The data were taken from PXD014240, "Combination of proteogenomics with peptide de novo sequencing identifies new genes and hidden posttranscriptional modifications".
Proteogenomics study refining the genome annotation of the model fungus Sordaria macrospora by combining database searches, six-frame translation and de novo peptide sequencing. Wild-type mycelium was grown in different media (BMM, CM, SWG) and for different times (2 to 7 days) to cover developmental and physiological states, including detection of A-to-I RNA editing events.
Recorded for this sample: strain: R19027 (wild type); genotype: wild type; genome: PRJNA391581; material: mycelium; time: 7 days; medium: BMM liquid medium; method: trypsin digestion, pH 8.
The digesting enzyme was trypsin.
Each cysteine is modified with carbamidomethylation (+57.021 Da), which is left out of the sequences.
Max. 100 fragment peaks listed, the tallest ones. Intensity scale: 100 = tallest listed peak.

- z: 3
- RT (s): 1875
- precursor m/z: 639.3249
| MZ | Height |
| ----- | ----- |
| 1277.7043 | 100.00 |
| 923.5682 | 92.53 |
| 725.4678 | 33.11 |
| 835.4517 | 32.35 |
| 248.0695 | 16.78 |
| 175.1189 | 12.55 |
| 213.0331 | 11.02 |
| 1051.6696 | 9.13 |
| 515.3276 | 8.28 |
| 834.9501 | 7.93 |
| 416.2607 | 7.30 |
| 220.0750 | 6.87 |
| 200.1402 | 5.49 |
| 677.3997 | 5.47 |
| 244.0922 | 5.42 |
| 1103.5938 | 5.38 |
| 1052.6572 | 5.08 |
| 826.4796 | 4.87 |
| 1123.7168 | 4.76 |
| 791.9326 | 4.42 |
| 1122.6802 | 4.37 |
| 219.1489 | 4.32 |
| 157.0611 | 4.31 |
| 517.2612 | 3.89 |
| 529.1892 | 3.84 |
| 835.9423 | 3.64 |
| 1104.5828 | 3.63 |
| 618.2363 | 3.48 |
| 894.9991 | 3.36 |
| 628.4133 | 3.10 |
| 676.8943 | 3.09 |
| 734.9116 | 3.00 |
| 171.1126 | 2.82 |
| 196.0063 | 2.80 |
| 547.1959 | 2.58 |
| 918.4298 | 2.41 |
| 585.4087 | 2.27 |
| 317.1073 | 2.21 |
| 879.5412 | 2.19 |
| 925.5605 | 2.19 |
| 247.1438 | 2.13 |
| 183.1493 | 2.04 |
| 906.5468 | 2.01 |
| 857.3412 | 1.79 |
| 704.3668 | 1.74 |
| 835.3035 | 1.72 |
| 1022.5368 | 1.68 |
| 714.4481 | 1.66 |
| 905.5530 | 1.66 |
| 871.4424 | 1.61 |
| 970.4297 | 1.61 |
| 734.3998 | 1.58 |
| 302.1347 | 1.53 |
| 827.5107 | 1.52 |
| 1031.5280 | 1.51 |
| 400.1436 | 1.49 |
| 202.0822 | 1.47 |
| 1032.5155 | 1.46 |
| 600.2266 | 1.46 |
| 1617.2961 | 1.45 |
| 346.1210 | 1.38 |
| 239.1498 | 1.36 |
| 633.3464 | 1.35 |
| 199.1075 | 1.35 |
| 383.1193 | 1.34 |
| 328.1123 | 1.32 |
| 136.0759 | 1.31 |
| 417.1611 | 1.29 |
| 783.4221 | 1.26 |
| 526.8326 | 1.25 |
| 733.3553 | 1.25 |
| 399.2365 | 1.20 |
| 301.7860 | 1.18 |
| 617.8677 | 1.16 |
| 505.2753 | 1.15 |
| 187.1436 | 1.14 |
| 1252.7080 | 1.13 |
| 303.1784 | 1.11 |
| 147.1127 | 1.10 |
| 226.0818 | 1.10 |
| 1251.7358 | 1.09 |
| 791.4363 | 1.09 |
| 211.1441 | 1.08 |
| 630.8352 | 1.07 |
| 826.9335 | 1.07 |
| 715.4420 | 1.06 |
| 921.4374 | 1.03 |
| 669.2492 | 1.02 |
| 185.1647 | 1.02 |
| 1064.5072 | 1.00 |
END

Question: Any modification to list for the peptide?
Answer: Negative.

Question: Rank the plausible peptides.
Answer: SCSNDTEAKPTPLVLQR
Confidence in the match: 0.99
Close rivals: none found

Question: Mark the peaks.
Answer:
- int(PT-28), 171.1126
- y1, 175.1189
- int(PL-28), 183.1493
- int(PT), 199.1075
- int(AK), 200.1402
- int(SN), 202.0822
- int(PL), 211.1441
- a2, 220.0750
- b2, 248.0695
- int(TEA), 302.1347
- y2, 303.1784
- int(SND), 317.1073
- y3-17, 399.2365
- y3, 416.2607
- int(DTEA), 417.1611
- y4, 515.3276
- y11-17^2, 617.8677
- y5, 628.4133
- y12^2, 676.8943
- y6, 725.4678
- y13^2, 734.3998
- y14^2, 791.4363
- y15^2, 834.9501
- y8-18, 905.5530
- y8-17, 906.5468
- y8, 923.5682
- y9, 1051.6696
- y10, 1122.6802
- y11, 1251.7358

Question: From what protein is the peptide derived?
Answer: Fatty acid synthase subunit beta (SMACR_00840, A0A8S8ZKQ6), residues 1978 to 1994.